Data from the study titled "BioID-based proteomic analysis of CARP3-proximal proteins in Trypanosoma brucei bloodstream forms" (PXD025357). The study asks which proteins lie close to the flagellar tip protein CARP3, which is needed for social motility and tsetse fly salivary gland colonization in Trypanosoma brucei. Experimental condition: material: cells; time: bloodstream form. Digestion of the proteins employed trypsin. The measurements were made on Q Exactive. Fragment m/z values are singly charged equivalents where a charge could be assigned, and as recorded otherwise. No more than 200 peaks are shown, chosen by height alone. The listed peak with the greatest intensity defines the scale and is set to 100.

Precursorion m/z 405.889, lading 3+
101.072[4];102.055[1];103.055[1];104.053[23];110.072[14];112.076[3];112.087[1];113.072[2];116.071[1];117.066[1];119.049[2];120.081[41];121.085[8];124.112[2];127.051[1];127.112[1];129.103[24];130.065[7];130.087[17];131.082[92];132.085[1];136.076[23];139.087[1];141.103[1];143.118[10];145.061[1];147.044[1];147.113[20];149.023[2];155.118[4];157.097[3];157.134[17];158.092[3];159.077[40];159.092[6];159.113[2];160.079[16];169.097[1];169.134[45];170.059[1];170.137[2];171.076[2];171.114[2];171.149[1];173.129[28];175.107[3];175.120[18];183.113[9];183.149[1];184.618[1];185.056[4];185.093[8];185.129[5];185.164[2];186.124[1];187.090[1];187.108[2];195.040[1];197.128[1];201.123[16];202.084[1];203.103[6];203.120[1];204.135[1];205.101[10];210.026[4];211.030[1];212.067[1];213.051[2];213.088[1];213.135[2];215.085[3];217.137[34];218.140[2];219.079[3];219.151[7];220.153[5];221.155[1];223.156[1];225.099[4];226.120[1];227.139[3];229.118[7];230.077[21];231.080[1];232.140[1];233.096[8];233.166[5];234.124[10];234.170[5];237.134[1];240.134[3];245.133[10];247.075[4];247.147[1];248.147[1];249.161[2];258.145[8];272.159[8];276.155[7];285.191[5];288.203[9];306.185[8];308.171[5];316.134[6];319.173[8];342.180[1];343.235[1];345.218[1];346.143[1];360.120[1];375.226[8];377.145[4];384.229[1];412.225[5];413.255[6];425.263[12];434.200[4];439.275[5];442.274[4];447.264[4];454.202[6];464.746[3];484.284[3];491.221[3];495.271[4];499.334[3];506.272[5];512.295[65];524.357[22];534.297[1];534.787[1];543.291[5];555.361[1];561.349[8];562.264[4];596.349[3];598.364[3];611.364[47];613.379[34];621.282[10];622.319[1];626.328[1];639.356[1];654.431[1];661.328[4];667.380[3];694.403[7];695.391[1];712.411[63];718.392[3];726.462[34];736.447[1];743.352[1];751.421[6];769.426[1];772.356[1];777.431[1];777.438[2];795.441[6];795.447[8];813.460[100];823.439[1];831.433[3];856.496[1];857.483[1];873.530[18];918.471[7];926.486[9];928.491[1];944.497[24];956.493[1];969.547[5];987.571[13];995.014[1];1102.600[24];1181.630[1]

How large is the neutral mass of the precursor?
The expression (m/z − 1.00728) × 3 evaluates to 1214.645 Da.

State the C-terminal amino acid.
Arginine, symbol R.

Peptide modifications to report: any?
No.

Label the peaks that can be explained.
y1 +R 175.120, y2 +L 288.203, y3 +H 425.263, y3++ 213.135, y4 +S 512.295, y5 +V 611.364, y5++ 306.185, y6 +T 712.411, y7 +T 813.460, y8 +M 944.497, b2 +SA 159.077, b3 +L 272.159, y1-NH3 158.092, y4-NH3 495.271, y6-H2O 694.403, y6-NH3 695.391, y7-H2O 795.447, y8-H2O 926.486, a2 131.082, internal AL-CO 157.134, internal VS-CO 159.113, internal VS-H2O 169.097, internal TV-CO 173.129, internal TT-CO 175.107, internal TV-H2O 183.113, internal TT-H2O 185.093, internal AL 185.129, internal VS 187.108, internal TV 201.123, internal TT 203.103, internal MT-CO 205.101, internal MT-H2O 215.085, internal LM-CO 217.137, internal SH 225.099, internal MT 233.096, internal LM 245.133, immonium M 104.053, immonium H 110.072, immonium R-NH3 112.087, a2 iso1 132.085, internal LM-CO iso1 218.140

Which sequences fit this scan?
SALMTTVSHLR
Confidence: firm

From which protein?
Uncharacterized protein (Tb10.61.2210, Q388F2), residues 34 to 44.

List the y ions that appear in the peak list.
y1, y2, y3, y4, y5, y6, y7 and y8.

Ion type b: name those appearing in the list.
b2 and b3.

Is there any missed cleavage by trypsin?
There are none.